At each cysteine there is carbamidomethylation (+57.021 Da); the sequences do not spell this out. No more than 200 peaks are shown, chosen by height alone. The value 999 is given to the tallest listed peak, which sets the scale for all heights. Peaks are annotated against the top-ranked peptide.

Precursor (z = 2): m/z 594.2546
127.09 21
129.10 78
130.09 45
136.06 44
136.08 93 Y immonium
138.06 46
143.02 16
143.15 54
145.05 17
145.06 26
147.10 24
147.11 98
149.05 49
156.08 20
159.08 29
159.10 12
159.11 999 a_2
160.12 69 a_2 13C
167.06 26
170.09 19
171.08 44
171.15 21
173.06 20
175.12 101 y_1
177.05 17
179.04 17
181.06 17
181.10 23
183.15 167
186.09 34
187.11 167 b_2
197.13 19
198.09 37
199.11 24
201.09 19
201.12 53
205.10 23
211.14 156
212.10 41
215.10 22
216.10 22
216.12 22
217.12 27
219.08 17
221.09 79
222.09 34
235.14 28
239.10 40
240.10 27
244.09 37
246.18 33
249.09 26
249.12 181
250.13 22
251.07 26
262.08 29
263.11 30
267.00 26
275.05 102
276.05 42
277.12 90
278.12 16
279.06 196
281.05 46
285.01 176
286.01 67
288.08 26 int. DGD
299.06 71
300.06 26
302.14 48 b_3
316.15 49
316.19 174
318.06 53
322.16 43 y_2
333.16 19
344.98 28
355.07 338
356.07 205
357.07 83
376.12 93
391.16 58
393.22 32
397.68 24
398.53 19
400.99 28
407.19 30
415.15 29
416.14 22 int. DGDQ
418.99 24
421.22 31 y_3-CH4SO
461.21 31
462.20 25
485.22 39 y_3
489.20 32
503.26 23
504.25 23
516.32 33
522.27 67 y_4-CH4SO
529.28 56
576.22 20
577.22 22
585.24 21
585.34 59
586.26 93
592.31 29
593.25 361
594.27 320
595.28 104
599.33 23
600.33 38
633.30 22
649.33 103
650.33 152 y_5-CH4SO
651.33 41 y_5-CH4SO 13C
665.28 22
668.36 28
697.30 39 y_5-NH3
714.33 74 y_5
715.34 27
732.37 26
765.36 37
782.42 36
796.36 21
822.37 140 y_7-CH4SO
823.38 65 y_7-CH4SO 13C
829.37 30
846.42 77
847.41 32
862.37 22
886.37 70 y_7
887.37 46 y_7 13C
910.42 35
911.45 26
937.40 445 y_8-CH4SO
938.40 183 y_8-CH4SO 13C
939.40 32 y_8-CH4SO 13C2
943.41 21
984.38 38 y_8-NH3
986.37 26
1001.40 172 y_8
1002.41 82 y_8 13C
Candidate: SVDGDQTYM(+15.99)R
ID confidence: confident
Other contenders: n/a
Mods: oxidation on M9
Precursor error: +1.8 ppm
Intensity explained: 35%
Cleavages seen: 6 of 9
Source protein: Outer membrane porin C (ompC, Q8XE41)
Location: 49-58
Order not fixed by the main ion series: S1-V2, G4-D5, Q6-T7
Probably co-isolated: FENM(+15.99)GAQM(+15.99)VK, charge 2, m/z 593.77; its peaks: 147.11 y_1, 246.18 y_2, 277.12 b_2, 391.16 b_3, 393.22 y_3, 649.33 y_6, 910.42 y_8

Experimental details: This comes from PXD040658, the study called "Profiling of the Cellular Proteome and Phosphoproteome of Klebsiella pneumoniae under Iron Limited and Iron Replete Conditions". Sample origin: Escherichia coli. Sample conditions: strain: ATCC 700721; material: cells; treatment: iron replete (10 µM FeSO4); medium: M9 minimal medium; extract: phosphopeptide enrichment (TiO2). Digestion enzyme: trypsin. Tandem mass spectra were obtained on Orbitrap Exploris 240 by means of HCD fragmentation.